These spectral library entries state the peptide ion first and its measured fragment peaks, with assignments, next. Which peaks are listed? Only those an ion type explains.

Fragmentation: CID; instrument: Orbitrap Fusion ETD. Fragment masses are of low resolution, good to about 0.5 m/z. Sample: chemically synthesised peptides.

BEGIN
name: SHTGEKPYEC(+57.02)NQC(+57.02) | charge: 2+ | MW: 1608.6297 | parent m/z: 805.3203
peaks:
1) m=290.04 i=39 <y2-NH3+>
2) m=306.96 i=35 <y2+>
3) m=308.04 i=53 <b3-H2O+>
4) m=326.14 i=51 <b3+>
5) m=403.03 i=32 <y3-H2O+>
6) m=421.14 i=35 <y3+>
7) m=494.24 i=55 <b5-H2O+>
8) m=512.14 i=146 <b5+>
9) m=581.12 i=98 <y4+>
10) m=622.30 i=46 <b6-H2O+>
11) m=640.27 i=196 <b6+>
12) m=641.28 i=44 <b6+ isotope>
13) m=707.44 i=312 <b12-H2O++>
14) m=710.30 i=50 <y5+>
15) m=716.38 i=675 <b12++>
16) m=761.96 i=34 <y12++>
17) m=796.45 i=999 <parent-H2O++>
18) m=882.44 i=28 <b8-H2O+>
19) m=900.37 i=125 <b8+>
20) m=901.36 i=30 <b8+ isotope>
21) m=953.22 i=30 <y7-NH3+>
22) m=970.29 i=378 <y7+>
23) m=971.28 i=114 <y7+ isotope>
24) m=1011.37 i=32 <b9-H2O+>
25) m=1029.39 i=220 <b9+>
26) m=1030.33 i=70 <b9+ isotope>
27) m=1098.39 i=125 <y8+>
28) m=1099.42 i=57 <y8+ isotope>
29) m=1189.46 i=102 <b10+>
30) m=1190.49 i=32 <b10+ isotope>
31) m=1284.45 i=230 <y10+>
32) m=1303.47 i=101 <b11+>
33) m=1304.41 i=31 <b11+ isotope>
34) m=1367.44 i=36 <y11-H2O+>
35) m=1368.38 i=46 <y11-NH3+>
36) m=1385.49 i=243 <y11+>
37) m=1386.51 i=104 <y11+ isotope>
38) m=1431.56 i=38 <b12+>
END
P(correct): 0.99